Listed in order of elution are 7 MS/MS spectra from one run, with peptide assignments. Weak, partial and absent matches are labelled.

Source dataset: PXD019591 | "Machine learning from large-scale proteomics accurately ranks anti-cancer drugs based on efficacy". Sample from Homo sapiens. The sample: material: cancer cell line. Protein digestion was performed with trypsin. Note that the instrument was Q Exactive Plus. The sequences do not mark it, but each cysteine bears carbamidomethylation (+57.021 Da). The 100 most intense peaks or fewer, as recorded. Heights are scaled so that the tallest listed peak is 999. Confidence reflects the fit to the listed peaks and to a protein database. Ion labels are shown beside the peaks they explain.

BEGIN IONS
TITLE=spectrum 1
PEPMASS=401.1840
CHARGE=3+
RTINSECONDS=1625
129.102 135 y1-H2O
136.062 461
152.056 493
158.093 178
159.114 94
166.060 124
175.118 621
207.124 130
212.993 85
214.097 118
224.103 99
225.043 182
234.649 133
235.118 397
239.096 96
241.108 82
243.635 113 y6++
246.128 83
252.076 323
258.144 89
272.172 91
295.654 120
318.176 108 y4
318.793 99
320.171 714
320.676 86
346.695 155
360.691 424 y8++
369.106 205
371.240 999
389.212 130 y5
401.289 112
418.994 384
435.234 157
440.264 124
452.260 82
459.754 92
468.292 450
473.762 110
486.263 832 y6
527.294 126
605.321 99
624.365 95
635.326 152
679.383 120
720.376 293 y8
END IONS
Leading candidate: S[Phospho]NSLPHPAGGGK [low, 60%]; or SNS[Phospho]LPHPAGGGK [very low, 30%]
Positional isomers that this scan does not fully resolve.
Neutral mass: 1200.530 Da

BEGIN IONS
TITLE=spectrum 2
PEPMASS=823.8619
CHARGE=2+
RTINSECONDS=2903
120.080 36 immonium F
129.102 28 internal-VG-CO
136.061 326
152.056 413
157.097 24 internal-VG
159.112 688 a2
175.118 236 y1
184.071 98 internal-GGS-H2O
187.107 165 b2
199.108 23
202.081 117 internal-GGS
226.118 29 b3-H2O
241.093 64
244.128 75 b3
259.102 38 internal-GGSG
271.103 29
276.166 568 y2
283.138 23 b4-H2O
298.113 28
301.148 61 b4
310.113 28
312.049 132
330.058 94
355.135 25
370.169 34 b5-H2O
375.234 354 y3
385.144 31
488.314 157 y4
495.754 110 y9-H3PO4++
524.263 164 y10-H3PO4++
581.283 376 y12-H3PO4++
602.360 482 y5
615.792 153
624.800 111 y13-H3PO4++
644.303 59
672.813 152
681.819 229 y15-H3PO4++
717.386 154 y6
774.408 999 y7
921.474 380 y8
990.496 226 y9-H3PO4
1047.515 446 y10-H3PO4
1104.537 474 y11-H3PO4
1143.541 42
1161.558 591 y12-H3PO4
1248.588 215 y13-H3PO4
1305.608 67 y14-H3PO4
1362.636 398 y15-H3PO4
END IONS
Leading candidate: SVGGSGGGS[Phospho]FGDNLVTR [very high, 99%]
Elemental formula: C64H104N21O28P; Neutral mass: 1645.709 Da

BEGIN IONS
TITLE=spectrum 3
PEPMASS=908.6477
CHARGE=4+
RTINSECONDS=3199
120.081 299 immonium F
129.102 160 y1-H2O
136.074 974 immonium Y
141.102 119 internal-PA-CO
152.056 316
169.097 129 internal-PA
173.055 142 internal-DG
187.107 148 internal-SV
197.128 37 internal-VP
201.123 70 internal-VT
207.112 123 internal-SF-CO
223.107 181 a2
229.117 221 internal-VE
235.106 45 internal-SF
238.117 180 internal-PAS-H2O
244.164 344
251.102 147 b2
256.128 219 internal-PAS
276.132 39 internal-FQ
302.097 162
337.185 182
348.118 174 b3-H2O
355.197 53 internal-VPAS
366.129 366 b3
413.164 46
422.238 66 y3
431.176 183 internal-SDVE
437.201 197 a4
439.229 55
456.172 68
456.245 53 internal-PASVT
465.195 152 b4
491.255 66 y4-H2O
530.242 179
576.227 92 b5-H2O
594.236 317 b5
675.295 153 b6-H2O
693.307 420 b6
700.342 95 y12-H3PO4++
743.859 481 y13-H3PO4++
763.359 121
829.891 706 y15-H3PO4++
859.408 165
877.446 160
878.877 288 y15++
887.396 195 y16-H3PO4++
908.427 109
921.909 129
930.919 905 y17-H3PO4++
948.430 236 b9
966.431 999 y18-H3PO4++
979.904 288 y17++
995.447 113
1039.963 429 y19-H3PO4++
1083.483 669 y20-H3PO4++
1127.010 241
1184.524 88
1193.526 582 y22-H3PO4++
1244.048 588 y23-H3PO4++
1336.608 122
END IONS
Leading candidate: YSDVEVPASVTGYSFASDGDSGTCS[Phospho]PLRHSFQK [low, 45%]; or YSDVEVPASVTGYSFASDGDSGTCSPLRHS[Phospho]FQK [very low, 35%]; or YSDVEVPASVTGYSFASDGDSGT[Phospho]CSPLRHSFQK [very low, 10%]
Positional isomers that this scan does not fully resolve.
Neutral mass: 3630.562 Da

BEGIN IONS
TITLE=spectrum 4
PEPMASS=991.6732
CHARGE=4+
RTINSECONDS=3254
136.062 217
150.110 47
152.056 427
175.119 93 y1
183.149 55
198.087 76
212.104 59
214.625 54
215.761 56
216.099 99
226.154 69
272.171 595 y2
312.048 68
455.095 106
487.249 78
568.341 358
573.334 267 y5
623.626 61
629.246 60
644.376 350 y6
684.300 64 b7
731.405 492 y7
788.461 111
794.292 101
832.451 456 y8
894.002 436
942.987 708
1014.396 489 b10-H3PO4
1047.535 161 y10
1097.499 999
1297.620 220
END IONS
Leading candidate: GSVSHSECST[Phospho]PPQS[Phospho]PLNIDTLSSCSQSQTSASTLPR [very low, 20%]; or GSVSHSECS[Phospho]TPPQS[Phospho]PLNIDTLSSCSQSQTSASTLPR [very low, 10%]; or GSVSHSECST[Phospho]PPQSPLNIDTLSSCS[Phospho]QSQTSASTLPR [very low, 5%]
Positional isomers that this scan does not fully resolve.
Neutral mass: 3962.664 Da

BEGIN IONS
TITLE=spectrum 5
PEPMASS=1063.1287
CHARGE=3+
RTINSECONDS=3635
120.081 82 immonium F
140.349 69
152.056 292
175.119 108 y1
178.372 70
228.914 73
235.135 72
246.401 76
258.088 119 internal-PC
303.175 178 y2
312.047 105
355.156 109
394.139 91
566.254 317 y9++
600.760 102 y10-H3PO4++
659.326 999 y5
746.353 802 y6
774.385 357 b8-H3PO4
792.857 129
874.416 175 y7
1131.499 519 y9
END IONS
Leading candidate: GSFSGRLS[Phospho]PAYSLGSLTGAS[Phospho]PCQSPCVQR [very low, 35%]; or GSFS[Phospho]GRLSPAYSLGSLTGAS[Phospho]PCQSPCVQR [very low, 15%]; or GS[Phospho]FSGRLSPAYSLGSLTGAS[Phospho]PCQSPCVQR [very low, 15%]
Positional isomers that this scan does not fully resolve.
Neutral mass: 3186.364 Da

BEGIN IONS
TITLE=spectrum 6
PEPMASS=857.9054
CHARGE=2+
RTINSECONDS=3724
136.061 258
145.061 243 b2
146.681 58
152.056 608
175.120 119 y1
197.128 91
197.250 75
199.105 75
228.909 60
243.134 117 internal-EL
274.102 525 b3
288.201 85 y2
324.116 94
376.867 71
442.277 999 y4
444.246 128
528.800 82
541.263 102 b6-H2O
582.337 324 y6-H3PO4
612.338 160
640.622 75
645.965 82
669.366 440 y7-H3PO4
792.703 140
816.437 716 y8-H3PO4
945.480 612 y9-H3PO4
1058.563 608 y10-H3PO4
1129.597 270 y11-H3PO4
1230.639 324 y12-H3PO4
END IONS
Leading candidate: SGELTALEFSAS[Phospho]PGLR [high, 95%]
Elemental formula: C71H116N19O28P; Neutral mass: 1713.796 Da

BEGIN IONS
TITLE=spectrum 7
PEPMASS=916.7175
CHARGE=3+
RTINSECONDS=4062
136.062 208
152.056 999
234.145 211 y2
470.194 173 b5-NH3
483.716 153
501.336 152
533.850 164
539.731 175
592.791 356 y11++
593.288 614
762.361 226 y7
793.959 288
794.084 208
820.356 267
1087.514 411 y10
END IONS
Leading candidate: SGVDQMDLFGDMST[Phospho]PPDLNSPTESK [very low, 25%]; or SGVDQMDLFGDMS[Phospho]TPPDLNSPTESK [very low, 20%]; or S[Phospho]GVDQMDLFGDMSTPPDLNSPTESK [very low, 10%]
Positional isomers that this scan does not fully resolve.
Neutral mass: 2747.131 Da